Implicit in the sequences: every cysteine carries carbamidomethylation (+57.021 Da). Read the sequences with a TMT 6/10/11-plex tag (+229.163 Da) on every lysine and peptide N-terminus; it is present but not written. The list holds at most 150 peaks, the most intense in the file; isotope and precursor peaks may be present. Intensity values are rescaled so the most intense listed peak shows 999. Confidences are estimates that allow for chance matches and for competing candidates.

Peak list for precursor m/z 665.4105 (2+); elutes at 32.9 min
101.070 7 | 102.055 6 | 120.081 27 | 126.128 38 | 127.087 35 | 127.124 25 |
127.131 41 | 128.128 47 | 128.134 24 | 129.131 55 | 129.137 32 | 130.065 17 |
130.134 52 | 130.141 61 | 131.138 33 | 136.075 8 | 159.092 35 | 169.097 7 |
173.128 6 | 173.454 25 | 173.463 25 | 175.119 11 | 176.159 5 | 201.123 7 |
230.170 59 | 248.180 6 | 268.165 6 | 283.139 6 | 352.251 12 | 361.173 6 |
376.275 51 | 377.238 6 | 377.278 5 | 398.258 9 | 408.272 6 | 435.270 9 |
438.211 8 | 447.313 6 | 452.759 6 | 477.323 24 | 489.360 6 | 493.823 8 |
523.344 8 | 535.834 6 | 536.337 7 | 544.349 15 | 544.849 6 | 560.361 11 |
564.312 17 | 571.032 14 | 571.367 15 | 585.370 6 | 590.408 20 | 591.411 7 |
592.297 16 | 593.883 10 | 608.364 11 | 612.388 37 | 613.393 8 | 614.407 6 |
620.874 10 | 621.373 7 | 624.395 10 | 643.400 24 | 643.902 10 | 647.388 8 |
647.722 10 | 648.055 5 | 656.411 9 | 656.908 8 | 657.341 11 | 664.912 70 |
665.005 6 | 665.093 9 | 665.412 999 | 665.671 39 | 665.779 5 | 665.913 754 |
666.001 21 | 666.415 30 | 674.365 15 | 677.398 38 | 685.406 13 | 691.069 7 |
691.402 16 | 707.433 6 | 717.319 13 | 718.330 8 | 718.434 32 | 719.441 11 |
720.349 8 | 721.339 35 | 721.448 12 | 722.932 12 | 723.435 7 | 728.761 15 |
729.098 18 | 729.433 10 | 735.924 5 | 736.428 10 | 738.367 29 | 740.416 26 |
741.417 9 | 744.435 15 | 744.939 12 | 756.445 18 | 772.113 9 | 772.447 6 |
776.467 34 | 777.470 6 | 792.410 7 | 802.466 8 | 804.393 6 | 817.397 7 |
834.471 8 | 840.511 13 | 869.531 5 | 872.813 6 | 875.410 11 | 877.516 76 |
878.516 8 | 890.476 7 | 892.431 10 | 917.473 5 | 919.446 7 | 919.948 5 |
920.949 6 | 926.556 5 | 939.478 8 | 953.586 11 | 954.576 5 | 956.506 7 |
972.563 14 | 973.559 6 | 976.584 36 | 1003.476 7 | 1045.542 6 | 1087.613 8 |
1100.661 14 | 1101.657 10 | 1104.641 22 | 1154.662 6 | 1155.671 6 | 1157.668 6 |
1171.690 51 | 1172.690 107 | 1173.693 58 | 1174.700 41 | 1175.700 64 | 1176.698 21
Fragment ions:
376.28 → y1 +K
489.36 → y2 +L
590.41 → y3 +T
953.59 → y6 +LLD[+21.9819]
377.24 → b1 +F
740.42 → b4 +LLD[+21.9819]
656.41 → precursor-H2O++
665.41 → precursor++
120.08 → immonium F
230.17 → cleaved tag
126.13 → reporter ion
127.12 → reporter ion
127.13 → reporter ion
128.13 → reporter ion
128.13 → reporter ion
129.13 → reporter ion
129.14 → reporter ion
130.13 → reporter ion
130.14 → reporter ion
131.14 → reporter ion
377.28 → y1 isotope
591.41 → y3 isotope
656.91 → precursor-H2O++ isotope
665.91 → precursor++ isotope
666.42 → precursor++ 2nd isotope
741.42 → b4 isotope
Putative IDs:
#1 FLLDTLK, carrying a sodium ion in place of a proton (+21.982 Da) at an undetermined site, 0.40
#2 other, 0.60

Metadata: The material is from Homo sapiens. Digestion enzyme: trypsin. The instrument in this experiment was Orbitrap Fusion; ions were fragmented by HCD.